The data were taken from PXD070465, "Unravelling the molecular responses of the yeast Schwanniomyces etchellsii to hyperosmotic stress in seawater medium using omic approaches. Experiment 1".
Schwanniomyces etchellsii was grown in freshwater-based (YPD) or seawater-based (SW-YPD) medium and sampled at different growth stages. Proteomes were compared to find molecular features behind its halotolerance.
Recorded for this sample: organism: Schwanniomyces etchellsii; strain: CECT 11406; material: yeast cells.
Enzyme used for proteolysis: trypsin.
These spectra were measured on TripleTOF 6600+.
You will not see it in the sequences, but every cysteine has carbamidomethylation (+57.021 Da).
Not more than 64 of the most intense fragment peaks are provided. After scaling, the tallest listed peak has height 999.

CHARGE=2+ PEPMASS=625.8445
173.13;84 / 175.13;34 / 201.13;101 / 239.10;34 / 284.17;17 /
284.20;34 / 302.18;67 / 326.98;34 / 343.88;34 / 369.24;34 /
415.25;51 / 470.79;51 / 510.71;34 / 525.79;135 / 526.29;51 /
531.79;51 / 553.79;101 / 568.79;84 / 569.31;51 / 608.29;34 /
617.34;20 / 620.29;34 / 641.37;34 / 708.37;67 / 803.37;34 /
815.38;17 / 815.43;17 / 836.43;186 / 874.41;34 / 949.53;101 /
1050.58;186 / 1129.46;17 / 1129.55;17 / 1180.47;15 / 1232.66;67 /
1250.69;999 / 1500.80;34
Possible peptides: {"SLTLQQNYKR": 0.90}
PTMs: none; Formula: C54H91N17O17; Theoretical neutral mass: 1249.6779 Da; Mass error: -2.7 ppm; Explained intensity: 69%; Backbone bonds with an ion: 4 of 9; Precursor neutral mass: 1249.674 Da; Order not shown by the fragments: S1-L2, Q6-R10
Assigned peaks:
173.13;84 <a2> / 175.13;34 <unknown> / 201.13;101 <b2> / 239.10;34 <unknown> / 284.17;17 <b3-H2O> /
284.20;34 <unknown> / 302.18;67 <b3> / 326.98;34 <unknown> / 343.88;34 <unknown> / 369.24;34 <unknown> /
415.25;51 <b4> / 470.79;51 <unknown> / 510.71;34 <unknown> / 525.79;135 <y8^2> / 526.29;51 <b5-NH3> /
531.79;51 <unknown> / 553.79;101 <unknown> / 568.79;84 <unknown> / 569.31;51 <unknown> / 608.29;34 <unknown> /
617.34;20 <p-NH3^2> / 620.29;34 <unknown> / 641.37;34 <unknown> / 708.37;67 <y5> / 803.37;34 <unknown> /
815.38;17 <unknown> / 815.43;17 <unknown> / 836.43;186 <y6> / 874.41;34 <unknown> / 949.53;101 <y7> /
1050.58;186 <y8> / 1129.46;17 <unknown> / 1129.55;17 <unknown> / 1180.47;15 <unknown> / 1232.66;67 <unknown> /
1250.69;999 <p> / 1500.80;34 <unknown>